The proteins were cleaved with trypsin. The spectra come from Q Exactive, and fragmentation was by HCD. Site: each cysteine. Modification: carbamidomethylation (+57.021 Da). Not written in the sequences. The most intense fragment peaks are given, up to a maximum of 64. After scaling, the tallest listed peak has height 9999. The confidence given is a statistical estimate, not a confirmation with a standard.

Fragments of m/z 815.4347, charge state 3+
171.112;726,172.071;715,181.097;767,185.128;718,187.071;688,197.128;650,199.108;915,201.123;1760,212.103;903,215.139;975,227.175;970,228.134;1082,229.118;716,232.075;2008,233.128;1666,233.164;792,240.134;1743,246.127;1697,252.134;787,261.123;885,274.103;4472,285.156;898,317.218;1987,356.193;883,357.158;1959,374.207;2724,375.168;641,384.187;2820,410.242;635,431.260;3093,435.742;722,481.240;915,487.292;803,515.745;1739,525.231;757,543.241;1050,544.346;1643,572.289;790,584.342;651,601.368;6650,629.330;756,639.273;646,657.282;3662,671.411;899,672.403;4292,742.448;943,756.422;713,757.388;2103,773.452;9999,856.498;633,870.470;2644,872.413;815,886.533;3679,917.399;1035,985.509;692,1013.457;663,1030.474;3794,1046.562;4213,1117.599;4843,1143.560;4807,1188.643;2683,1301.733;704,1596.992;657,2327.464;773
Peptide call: SADPTANPYLLLAACLTAGLNGIK, 0.99
Formula: C108H178N28O34S; Precursor error: +1.7 ppm; Bond coverage: 16 of 23; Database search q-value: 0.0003; Neutral mass: 2443.282 Da; Stretches of unproven order: S1-D3, P4-A6, P8-Y9, G22-K24
Identified fragments: internal GL 171.112, internal NG 172.071, internal PT-H2O 181.097, internal LA 185.128, internal AD 187.071, internal LT-H2O 197.128, internal PT 199.108, internal NP 212.103, internal LT 215.139, internal LL 227.175, internal LN 228.134, internal AC 232.075, internal PY-CO 233.128, internal PY 261.123, b3 274.103, internal GLN 285.156, y3 317.218, internal AGLN 356.193, internal PYL 374.207, internal NPY 375.168, internal PTAN 384.187, y4 431.260, internal PTANP 481.240, internal PYLL 487.292, b6-H2O 525.231, b6 543.241, y5 544.346, y6-NH3 584.342, y6 601.368, b7-H2O 639.273, b7 657.282, internal PYLLLA 671.411, y7 672.403, y8-NH3 756.422, y8 773.452, y9 886.533, b9 917.399, b10-NH3 1013.457, b10 1030.474, y10 1046.562, y11 1117.599, b11 1143.560, y12 1188.643, y13 1301.733